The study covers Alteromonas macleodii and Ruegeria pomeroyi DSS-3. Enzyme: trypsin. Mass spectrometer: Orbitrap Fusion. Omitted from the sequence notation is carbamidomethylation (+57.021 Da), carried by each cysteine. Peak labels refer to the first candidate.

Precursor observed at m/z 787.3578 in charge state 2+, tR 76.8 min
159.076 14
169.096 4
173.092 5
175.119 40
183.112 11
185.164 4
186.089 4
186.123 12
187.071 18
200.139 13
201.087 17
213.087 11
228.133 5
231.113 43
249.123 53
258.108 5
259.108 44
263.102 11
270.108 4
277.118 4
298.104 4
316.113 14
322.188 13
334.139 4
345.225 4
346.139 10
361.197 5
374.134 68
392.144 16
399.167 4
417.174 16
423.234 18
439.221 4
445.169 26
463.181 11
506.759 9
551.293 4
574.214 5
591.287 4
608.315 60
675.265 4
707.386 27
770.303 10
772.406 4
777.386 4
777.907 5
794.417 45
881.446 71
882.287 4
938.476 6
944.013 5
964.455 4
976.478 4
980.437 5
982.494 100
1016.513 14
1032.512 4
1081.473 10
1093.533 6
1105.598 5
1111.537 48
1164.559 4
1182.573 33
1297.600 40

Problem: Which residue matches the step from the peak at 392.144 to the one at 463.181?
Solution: Here the gap is 71.037, a match for alanine (A) with its residue mass of 71.037.

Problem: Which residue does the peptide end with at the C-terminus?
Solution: R, arginine.

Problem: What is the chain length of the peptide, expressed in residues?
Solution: Residue count: 14.

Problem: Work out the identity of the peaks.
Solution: y1 +R at 175.119 | y2 +F at 322.188 | y3 +T at 423.234 | y4 +Q at 551.293 | y5 +G at 608.315 | y6 +V at 707.386 | y7 +S at 794.417 | y8 +S at 881.446 | y9 +T at 982.494 | y10 +E at 1111.537 | y11 +A at 1182.573 | y12 +D at 1297.600 | b2 +EF at 277.118 | b3 +D at 392.144 | b4 +A at 463.181 | y5-NH3 at 591.287 | y7-NH3 at 777.386 | y10-H2O at 1093.533 | y11-H2O at 1164.559 | b2-H2O at 259.108 | b3-H2O at 374.134 | b4-H2O at 445.169 | b5-H2O at 574.214 | b6-H2O at 675.265 | a2 at 249.123 | int DA-CO at 159.076 | int AE-CO at 173.092 | int GQ at 186.089 | int DA at 187.071 | int AE at 201.087 | int FD at 263.102 | int DAE-H2O at 298.104 | int DAE at 316.113 | int FDA at 334.139

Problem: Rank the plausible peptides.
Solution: EFDAETSSVGQTFR, 99%

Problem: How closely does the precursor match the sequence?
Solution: Against the calculated m/z of 787.3601, the error is -2.9 ppm.

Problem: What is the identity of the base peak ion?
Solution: m/z 982.494: y9, the last 9 residues (TSSVGQTFR), charge 1+.

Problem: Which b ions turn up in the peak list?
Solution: b2, b3 and b4.